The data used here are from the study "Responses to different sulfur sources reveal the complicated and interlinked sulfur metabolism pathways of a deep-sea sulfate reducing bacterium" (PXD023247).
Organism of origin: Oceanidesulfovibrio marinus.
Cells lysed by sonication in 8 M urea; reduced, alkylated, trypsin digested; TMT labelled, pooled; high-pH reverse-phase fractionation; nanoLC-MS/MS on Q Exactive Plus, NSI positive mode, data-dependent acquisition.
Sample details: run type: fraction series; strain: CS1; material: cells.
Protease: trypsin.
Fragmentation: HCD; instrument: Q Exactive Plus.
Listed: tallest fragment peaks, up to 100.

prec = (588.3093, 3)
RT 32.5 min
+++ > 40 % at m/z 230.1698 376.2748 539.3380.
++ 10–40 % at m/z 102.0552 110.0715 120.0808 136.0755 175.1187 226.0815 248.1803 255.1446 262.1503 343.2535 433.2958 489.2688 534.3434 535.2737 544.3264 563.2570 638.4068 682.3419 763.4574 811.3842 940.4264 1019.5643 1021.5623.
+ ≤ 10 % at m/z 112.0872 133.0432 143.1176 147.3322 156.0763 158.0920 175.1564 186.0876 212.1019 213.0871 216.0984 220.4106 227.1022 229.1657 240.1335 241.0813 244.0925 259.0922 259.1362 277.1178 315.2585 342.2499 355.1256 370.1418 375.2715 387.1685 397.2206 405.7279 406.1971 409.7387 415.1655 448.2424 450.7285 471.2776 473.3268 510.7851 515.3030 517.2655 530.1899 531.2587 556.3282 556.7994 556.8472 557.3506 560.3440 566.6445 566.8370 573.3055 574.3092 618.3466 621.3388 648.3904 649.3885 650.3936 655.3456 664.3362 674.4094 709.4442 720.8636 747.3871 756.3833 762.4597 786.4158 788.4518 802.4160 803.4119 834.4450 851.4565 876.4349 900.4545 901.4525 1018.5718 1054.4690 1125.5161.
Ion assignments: y1 +K(tmt) at 376.2748, y2 +Y at 539.3380, y3 +V at 638.4068, y4 +A at 709.4442, b2 +(tmt)-M(ox)A at 448.2424, b3 +S at 535.2737, b4 +F at 682.3419, b5 +E at 811.3842, b6 +E at 940.4264, b7 +N at 1054.4690, b8 +A at 1125.5161, b3-CH4SO at 471.2776, b3-H2O at 517.2655, b4-CH4SO at 618.3466, b4-H2O at 664.3362, b5-CH4SO at 747.3871, imm. E at 102.0552, imm. F at 120.0808, imm. Y at 136.0755, tag ion at 230.1698
Plausible peptides:
1. (tmt)-M(ox)ASFEENAVYK(tmt) [near certain]
Elemental formula: C73[13C]8H125N15[15N]2O24S | Precursor mass error: +2.7 ppm | Matched intensity: 41% | Bond coverage: 9 of 10 | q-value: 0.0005 | From protein: Bacteriocin (DQK91_03030, A0A6P1ZMJ8) | Residues: 112-122 | Protein's organism: Oceanidesulfovibrio marinus